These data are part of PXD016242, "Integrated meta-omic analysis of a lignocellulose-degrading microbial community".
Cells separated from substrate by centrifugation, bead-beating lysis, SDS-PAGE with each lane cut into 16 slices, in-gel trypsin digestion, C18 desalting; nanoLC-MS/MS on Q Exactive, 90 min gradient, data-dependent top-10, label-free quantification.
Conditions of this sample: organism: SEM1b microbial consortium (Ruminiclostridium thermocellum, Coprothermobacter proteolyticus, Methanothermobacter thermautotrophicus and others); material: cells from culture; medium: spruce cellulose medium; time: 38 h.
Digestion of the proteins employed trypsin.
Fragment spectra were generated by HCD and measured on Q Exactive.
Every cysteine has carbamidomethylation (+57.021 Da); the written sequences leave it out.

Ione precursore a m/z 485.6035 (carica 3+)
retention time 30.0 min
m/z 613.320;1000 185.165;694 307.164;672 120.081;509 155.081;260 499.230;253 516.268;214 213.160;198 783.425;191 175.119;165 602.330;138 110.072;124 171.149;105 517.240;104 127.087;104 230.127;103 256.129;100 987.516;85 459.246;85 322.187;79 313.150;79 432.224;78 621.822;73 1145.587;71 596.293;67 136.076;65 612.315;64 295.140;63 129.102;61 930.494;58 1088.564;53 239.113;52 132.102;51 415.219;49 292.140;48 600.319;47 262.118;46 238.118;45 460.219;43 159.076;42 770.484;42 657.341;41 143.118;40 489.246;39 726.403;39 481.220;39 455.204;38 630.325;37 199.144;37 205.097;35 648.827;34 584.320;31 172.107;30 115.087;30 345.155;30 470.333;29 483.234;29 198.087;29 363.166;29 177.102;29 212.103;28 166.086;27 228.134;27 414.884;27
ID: LVPGTGFGLPGHFR
Match confidence: 99%
Modified residues: none; Monoisotopic mass: 1453.7830 Da; Mass error: +3.9 ppm; Explained intensity: 77%; Bond coverage: 12 of 13; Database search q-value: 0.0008; Species: Acetivibrio thermocellus; Stretches of unproven order: L1-V2
Explained peaks: imm(H) = 110.072; imm(F) = 120.081; PG-CO internal = 127.087; PG internal = 155.081; GT internal = 159.076; y1 = 175.119; GF-CO internal = 177.102; a2 = 185.165; GF internal = 205.097; b2 = 213.160; y3^2+ = 230.127; PGT-H2O internal = 238.118; PGT internal = 256.129; GFG internal = 262.118; PGH internal = 292.140; y5^2+ = 307.164; PGTG internal = 313.150; y2 = 322.187; GTGF internal = 363.166; y12^3+ = 414.884; y3 = 459.246; PGTGF internal = 460.219; y4 = 516.268; PGTGFG internal = 517.240; y5-NH3 = 596.293; y5 = 613.320; y12^2+ = 621.822; y6 = 726.403; y7 = 783.425; y8 = 930.494; y9 = 987.516; y10 = 1088.564; y11 = 1145.587